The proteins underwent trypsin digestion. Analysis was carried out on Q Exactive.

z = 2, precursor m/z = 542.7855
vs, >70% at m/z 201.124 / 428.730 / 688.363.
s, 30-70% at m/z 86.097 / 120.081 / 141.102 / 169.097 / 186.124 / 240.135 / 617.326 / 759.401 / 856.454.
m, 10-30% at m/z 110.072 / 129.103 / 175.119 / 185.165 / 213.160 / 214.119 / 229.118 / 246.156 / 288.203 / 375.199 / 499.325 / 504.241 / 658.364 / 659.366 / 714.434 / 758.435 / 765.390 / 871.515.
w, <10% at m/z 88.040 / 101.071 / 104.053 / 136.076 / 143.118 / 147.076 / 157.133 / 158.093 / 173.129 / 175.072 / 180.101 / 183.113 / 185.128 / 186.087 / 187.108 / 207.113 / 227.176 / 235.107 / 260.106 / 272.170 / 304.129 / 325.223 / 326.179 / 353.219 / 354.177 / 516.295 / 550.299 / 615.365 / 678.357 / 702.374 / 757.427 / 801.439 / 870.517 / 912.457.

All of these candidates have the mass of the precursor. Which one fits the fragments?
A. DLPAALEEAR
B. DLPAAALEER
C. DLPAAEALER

Option: A; peptide: DLPAALEEAR. Matching b and y ions: 10 for A, 7 for B and 7 for C.

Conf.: 0.99
Annotation:
mz,ion
201.124,a_2
428.730,y_8^2
688.363,y_6
759.401,y_7
169.097,int(PA)
856.454,y_8
141.102,int(PA-CO)
86.097,imm. L/I
240.135,int(PAA)
617.326,y_5
175.119,y_1
504.241,y_4
246.156,y_2
229.118,b_2
375.199,y_3
353.219,int(LPAA)
158.093,y_1-NH3
185.128,int(AL)
88.040,a_1
157.133,int(AL-CO)